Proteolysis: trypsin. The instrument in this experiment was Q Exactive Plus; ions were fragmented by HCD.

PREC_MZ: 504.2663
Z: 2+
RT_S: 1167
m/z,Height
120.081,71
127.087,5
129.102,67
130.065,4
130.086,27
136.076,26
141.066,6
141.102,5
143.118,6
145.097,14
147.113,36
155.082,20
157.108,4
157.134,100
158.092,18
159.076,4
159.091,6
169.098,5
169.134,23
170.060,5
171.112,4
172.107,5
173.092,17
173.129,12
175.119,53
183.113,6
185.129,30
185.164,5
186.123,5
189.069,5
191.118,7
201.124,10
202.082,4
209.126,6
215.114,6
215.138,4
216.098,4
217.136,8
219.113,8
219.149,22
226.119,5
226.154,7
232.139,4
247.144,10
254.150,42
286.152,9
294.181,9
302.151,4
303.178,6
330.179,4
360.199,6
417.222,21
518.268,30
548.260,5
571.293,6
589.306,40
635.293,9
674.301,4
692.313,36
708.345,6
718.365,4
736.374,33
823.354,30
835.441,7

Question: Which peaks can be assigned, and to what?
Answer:
175.12: y1
232.14: y2
303.18: y3
360.20: y4
417.22: y5
518.27: y6
589.31: y7
736.37: y8
835.44: y9
173.09: b2
157.11: y1-H2O
158.09: y1-NH3
215.11: y2-NH3
286.15: y3-NH3
571.29: y7-H2O
718.37: y8-H2O
155.08: b2-H2O
254.15: b3-H2O
145.10: a2
141.07: internal TG-H2O
159.08: internal TG
173.13: internal TV-CO
183.11: internal TV-H2O
191.12: internal FA-CO
201.12: internal TV
216.10: internal TGG
219.11: internal FA
219.15: internal VF-CO
247.14: internal VF
120.08: imm(F)

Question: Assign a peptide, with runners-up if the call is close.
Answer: {"ATVFATGGAGR": "99%"}

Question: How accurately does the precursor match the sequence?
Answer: The calculated m/z equals 504.2671; accordingly, the error equals -1.5 ppm.

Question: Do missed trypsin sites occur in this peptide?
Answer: Zero.

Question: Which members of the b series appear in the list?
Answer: b2.